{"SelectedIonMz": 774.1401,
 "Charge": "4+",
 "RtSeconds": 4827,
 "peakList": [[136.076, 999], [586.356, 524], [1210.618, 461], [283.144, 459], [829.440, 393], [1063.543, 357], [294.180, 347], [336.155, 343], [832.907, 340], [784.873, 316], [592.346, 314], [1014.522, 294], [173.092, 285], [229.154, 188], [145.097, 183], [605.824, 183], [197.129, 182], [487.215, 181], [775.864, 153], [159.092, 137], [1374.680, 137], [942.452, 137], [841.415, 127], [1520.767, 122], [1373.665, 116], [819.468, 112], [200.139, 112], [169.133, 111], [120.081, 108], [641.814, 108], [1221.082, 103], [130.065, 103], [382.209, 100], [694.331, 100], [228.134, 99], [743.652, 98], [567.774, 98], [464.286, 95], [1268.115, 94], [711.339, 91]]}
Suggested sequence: NLGGGHYNHALFWTLMAPVGQGGEPSAALK (confidence 90%)
Modifications: none | Molecular formula: C140H209N39O39S | Calculated mass: 3092.5291 Da | Share of listed intensity explained: 50% | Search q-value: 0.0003 | From protein: Superoxide dismutase (THSYN_20405, A0A2K8UBW3) | Position in protein: 112-141
Ions assigned: Imm-F at 120.081 | Imm-Y at 136.076 | Imm-W at 159.092 | int. PV-CO at 169.133 | int. PV at 197.129 | a2 at 200.139 | b2 at 228.134 | int. PVGQ at 382.209 | b11 2+ at 567.774 | y6 at 586.356 | y13 2+ at 605.824 | b14-H2O 2+ at 775.864 | b14 2+ at 784.873 | y9 at 829.440 | b15-NH3 2+ at 832.907 | b15 2+ at 841.415 | b17 2+ at 942.452 | y11 at 1014.522

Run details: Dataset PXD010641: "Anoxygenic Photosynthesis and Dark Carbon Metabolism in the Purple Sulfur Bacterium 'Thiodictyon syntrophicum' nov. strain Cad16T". Source species: Candidatus Thiodictyon syntrophicum str. Cad16. The sample: strain: Cad16T; genome: GCA_002813775.1; material: cells from in situ dialysis bag culture; medium: autotrophic Pfennig's medium II; setting: Lake Cadagno chemocline, in situ. The digesting enzyme was trypsin. MS2 spectra: HCD, acquired on Q Exactive.